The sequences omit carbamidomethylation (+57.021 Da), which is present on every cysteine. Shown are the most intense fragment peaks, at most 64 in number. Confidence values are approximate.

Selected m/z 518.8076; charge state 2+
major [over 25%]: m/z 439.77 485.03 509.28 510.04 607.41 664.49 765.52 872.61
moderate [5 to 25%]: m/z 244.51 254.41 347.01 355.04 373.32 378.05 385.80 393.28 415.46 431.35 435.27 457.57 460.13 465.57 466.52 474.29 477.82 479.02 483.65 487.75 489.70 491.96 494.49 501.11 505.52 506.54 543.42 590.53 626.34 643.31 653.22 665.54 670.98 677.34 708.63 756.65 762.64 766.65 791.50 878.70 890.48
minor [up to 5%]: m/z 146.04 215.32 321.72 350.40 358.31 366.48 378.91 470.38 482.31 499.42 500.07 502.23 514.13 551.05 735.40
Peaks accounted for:
- b4+, 373.32
- y3+, 393.28
- y8++, 439.77
- y4+, 494.49
- p-H2O++, 510.04
- b6+, 543.42
- y5+, 607.41
- b7-H2O+, 626.34
- y6+, 664.49
- y6+ isotope, 665.54
- y7+, 765.52
- y7+ isotope, 766.65
- b8+, 791.50
- b9-H2O+, 872.61
- y8+, 878.70
- b9+, 890.48
Top candidate: GTITGLTFVK (confidence 99%)
Modifications: none | Calculated mass: 1035.5964 Da | Cleavages seen: 8 of 9 | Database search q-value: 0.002 | Precursor neutral mass: 1035.601 Da | Specificity: one end was not made by the enzyme

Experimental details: Derived from Serendipita vermifera MAFF 305830. Recorded for this sample: method: 2D LC-MS/MS, LTQ Orbitrap. Enzyme: trypsin. Fragments were measured at unit resolution, so match them within 0.5 m/z.